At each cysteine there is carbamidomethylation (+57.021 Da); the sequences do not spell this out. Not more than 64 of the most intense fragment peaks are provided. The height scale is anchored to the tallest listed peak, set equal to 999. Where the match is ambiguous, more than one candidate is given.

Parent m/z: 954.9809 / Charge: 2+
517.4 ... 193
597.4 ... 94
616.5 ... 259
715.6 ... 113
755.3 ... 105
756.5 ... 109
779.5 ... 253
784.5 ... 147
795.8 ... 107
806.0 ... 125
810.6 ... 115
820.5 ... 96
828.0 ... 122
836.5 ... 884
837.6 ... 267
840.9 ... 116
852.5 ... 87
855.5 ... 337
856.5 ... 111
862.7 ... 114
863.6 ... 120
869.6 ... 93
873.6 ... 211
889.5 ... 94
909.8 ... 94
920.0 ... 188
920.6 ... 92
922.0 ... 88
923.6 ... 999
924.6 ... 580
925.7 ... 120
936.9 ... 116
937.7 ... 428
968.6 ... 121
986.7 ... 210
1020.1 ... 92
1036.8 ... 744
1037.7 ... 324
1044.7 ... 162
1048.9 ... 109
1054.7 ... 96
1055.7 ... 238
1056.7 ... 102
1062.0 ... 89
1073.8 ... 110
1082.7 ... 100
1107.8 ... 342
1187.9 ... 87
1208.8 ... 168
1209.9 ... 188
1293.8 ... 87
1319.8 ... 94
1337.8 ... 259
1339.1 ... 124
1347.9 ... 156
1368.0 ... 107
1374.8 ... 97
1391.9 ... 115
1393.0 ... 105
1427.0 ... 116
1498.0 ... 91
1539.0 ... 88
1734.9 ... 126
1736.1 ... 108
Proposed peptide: IDETIETAISGYVQDVR
Match probability: 0.99
Chemical formula: C82H133N21O31 | Monoisotopic mass: 1907.9476 Da | Mass error: -0.2 ppm | Backbone bonds with an ion: 10 of 16 | From protein: 3-methyl-2-oxobutanoate hydroxymethyltransferase (panB, P52996) | Taxon: Bacillus subtilis | Neutral mass: 1907.947 Da
Fragment matches:
- y4, 517.4
- y5, 616.5
- y6, 779.5
- b7-H2O, 784.5
- y7, 836.5
- y7 iso1, 837.6
- b8-H2O, 855.5
- b8-H2O iso1, 856.5
- b8, 873.6
- y8, 923.6
- y8 iso1, 924.6
- b9-H2O, 968.6
- b9, 986.7
- y9, 1036.8
- y9 iso1, 1037.7
- b10-H2O, 1055.7
- b10-H2O iso1, 1056.7
- y10, 1107.8
- y11, 1208.8
- b12, 1293.8
- y12-H2O, 1319.8
- y12, 1337.8
- b13-H2O, 1374.8
- b16, 1734.9
- b16 iso1, 1736.1

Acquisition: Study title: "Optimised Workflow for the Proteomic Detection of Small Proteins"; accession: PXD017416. The sample comes from Bacillus subtilis subsp. subtilis str. 168. Sample conditions: strain: 168 trp+; material: cells; extract: trypsin digest; method: LTQ Orbitrap Elite, CID. Proteins were subjected to digestion with trypsin. Tandem mass spectra were obtained by CID. The fragment scans are low resolution (about ±0.5 m/z).